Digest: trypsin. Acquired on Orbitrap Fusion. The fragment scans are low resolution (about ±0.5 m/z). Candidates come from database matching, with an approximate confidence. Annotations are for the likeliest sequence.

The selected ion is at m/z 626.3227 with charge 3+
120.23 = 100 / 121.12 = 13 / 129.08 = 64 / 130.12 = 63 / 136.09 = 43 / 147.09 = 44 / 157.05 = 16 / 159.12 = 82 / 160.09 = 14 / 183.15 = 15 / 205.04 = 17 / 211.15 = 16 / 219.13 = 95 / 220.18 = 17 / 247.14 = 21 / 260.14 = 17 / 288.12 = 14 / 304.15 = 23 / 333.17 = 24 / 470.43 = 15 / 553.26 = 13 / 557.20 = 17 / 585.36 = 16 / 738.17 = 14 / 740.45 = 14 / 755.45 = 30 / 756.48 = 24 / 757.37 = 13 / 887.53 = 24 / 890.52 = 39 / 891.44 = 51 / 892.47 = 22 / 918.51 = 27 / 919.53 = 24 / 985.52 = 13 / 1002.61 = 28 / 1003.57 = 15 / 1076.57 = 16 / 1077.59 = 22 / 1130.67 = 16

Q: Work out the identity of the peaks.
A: immonium F 120.23, a2+ 219.13, y1-H2O+ 129.08, y1+ 147.09, y8+ 1002.61, y7+ 887.53, b3+ 304.15, b2+ 247.14, y2+ 260.14, y9+ 1130.67, y8+ isotope 1003.57, y4+ 470.43, y12++ 738.17, y6+ 740.45, y8-NH3+ 985.52

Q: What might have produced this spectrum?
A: VFGVDDNQDFNRPIIK
P(correct): 99%
Alternatives: nothing close

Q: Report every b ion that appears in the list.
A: b2 and b3.

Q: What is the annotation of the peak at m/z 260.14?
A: The signal at m/z 260.14 corresponds to y2+, namely the last 2 residues (IK), charge 1+.